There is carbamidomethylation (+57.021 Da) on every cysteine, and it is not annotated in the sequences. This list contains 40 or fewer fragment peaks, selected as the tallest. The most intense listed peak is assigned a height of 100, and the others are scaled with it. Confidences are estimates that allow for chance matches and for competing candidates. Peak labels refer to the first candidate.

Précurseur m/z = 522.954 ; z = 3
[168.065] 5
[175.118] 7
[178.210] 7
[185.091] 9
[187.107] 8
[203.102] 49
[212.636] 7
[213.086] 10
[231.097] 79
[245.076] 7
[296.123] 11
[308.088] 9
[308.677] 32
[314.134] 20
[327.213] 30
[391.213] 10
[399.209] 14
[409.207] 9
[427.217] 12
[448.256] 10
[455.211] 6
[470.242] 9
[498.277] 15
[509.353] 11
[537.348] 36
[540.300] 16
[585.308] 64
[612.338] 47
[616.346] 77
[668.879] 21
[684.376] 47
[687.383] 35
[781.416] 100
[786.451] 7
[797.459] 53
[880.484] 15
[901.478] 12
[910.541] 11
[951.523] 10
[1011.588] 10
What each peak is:
175.118	y1 +R
399.209	y3 +SH
498.277	y4 +V
585.308	y5 +S
684.376	y6 +V
797.459	y7 +L
910.541	y8 +I
1011.588	y9 +T
612.338	y11 2+ +PD
668.879	y12 2+ +L
231.097	b2 +TE
213.086	b2-H2O
203.102	a2
187.107	internal-VS
296.123	internal-PDT-H2O
314.134	internal-PDT
427.217	internal-LPDT
455.211	internal-ELPD
540.300	internal-PDTIL
Matches:
1) TELPDTILVSVSHR (secure)
Modifications: none
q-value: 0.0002
Taxon: Mycolicibacterium smegmatis
Observed mass: 1565.840 Da
Order not shown by the fragments: T1-E2, P4-D5, S12-H13
Further peaks fit a co-eluting peptide: RGLPIEDVAPAGMLK, 3+, precursor 522.96. Ions: b3 327.213, y4 448.256, b5 537.348, y6 616.346, y7 687.383, b7 781.416, y8 786.451, b8 880.484, y9 901.478, b9 951.523

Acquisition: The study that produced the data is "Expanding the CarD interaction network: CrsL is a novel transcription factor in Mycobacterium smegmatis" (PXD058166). Sampled organism(s): Mycolicibacterium smegmatis. Experimental condition: material: cells; genotype: CarD-FLAG; treatment: anhydrotetracycline induction; dose: 1 ng/mL anhydrotetracycline; time: stationary phase (24 h); medium: Middlebrook 7H9 with 0.2% glycerol and 0.05% Tween 80; extract: anti-FLAG immunoprecipitation eluate. Cleaved with trypsin. Setup: Orbitrap Fusion Lumos, HCD.